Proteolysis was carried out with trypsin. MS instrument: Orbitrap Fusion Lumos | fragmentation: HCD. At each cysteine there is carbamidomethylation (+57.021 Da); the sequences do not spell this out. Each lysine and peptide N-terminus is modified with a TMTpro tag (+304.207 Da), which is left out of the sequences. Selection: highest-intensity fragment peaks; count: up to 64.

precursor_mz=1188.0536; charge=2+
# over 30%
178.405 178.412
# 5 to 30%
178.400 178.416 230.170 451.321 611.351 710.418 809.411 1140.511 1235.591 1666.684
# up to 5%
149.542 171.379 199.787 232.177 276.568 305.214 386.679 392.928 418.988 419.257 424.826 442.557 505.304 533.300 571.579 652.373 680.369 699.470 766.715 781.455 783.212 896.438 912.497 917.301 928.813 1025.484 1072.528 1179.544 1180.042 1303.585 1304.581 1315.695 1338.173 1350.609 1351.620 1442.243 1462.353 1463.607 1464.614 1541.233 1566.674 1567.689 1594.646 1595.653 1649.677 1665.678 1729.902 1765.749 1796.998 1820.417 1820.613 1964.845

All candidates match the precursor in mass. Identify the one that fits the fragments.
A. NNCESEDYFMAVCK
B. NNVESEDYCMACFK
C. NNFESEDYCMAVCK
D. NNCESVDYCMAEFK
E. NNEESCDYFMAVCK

C
In terms of matched b and y ions, the counts are 10 for A, 3 for B, 19 for C, 3 for D and 10 for E.

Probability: 0.99
Peak labels: 305.21 [tag ion]; 419.26 [b1+]; 451.32 [y1+]; 505.30 [a2+]; 533.30 [b2+]; 611.35 [y2+]; 652.37 [a3+]; 680.37 [b3+]; 710.42 [y3+]; 781.46 [y4+]; 809.41 [b4+]; 896.44 [b5+]; 912.50 [y5+]; 1025.48 [b6+]; 1072.53 [y6+]; 1140.51 [b7+]; 1179.54 [precursor-NH3++]; 1180.04 [precursor-NH3++ 13C]; 1235.59 [y7+]; 1303.59 [b8+]; 1304.58 [b8+ 13C]; 1350.61 [y8+]; 1351.62 [y8+ 13C]; 1463.61 [b9+]; 1594.65 [b10+]; 1595.65 [b10+ 13C]; 1665.68 [b11+]